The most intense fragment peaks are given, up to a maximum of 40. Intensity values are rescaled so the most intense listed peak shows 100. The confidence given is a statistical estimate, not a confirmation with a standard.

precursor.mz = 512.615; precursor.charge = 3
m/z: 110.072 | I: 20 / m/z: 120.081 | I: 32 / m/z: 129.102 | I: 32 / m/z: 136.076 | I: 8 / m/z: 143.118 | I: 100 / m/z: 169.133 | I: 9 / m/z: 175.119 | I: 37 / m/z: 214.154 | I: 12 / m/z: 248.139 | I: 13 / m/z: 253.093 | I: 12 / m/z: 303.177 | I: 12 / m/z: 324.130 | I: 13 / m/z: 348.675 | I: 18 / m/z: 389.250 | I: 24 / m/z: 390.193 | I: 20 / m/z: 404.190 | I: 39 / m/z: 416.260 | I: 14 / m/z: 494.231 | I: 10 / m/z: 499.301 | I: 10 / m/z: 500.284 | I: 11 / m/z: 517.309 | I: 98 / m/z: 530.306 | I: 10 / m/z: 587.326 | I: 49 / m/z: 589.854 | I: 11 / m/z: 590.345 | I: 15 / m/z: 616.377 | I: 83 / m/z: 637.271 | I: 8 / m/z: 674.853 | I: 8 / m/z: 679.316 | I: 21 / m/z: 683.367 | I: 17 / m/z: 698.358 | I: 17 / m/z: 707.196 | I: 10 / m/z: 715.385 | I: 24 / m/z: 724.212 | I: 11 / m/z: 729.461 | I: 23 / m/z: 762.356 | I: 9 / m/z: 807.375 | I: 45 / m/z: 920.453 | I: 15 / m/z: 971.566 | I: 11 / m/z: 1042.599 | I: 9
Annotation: 175.119 y1, 389.250 y3, 517.309 y4, 616.377 y5, 729.461 y6, 971.566 y8, 1042.599 y9, 683.367 y12 2+, 494.231 b4, 679.316 b6, 807.375 b7, 404.190 b7 2+, 920.453 b8, 499.301 y4-H2O, 500.284 y4-NH3, 674.853 y12-NH3 2+, 143.118 a1, 214.154 a2, 253.093 int(DH), 324.130 int(ADH), 110.072 imm. H
ID: [+57.0215]-IADHANQLVQTIR, 80%; something unlisted, 20%

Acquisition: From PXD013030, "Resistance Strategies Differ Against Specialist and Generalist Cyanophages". Sample conditions: organism: Synechococcus; treatment: cyanophage infection. Digestion was done with trypsin. Run on Q Exactive, fragmented with HCD.